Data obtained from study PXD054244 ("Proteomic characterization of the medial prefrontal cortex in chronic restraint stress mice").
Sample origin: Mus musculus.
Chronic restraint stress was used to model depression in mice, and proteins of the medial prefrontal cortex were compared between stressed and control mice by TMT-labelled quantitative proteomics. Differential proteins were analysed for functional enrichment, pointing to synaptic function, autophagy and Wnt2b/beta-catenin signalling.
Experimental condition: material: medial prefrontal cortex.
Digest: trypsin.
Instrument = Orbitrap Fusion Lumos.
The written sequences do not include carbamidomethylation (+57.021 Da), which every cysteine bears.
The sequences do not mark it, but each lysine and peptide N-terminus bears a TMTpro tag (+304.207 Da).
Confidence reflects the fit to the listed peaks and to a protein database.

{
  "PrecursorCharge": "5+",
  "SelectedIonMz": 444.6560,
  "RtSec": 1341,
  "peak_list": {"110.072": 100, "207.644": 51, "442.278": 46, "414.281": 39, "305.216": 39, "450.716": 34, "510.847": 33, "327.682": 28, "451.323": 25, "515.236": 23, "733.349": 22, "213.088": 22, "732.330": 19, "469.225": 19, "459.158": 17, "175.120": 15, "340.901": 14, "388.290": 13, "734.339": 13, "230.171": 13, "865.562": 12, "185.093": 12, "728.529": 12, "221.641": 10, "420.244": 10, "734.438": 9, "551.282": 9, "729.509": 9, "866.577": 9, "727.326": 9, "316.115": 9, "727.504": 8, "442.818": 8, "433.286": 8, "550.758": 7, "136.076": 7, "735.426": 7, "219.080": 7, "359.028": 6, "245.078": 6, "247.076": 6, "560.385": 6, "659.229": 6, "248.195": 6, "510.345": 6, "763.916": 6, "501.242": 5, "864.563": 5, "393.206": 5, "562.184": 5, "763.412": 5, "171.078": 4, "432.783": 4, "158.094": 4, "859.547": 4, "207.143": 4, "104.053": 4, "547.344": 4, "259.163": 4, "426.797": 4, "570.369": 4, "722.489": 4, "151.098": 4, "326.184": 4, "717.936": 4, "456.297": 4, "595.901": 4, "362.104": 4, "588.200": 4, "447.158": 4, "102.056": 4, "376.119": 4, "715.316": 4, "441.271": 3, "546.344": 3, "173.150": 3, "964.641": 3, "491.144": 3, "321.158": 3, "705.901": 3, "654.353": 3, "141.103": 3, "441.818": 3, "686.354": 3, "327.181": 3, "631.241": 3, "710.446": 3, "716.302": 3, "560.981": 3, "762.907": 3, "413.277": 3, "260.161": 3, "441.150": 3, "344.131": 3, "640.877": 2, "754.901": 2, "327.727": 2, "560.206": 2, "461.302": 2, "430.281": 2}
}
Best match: HPDMDEAVHKK
Reliability: 0.99
Not ruled out: none close
Modified residues: only the fixed ones | Precursor mass error: +3.9 ppm | Backbone bonds with an ion: 9 of 10 | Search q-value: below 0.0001 | Source protein: SH3 and multiple ankyrin repeat domains protein 1 (Shank1, D3YZU1) | Position in protein: 759-769 | Species: Mus musculus
Marked peaks: y1+ at 451.323, y3++ at 510.847, y3+++ at 340.901, y4++ at 560.385, y5++ at 595.901, y7++ at 717.936, y9+++ at 560.981, b1+ at 442.278, b1++ at 221.641, b3+ at 654.353, b3++ at 327.682, b4++ at 393.206, b5++ at 450.716, b6++ at 515.236, b7++ at 550.758, a1+ at 414.281, DEA internal at 316.115, PDM internal at 344.131, DMD internal at 362.104, MDE internal at 376.119, MDEA internal at 447.158, PDMD internal at 459.158, DMDE internal at 491.144, PDMDE internal at 588.200, E immonium at 102.056, M immonium at 104.053, H immonium at 110.072, tag ion at 305.216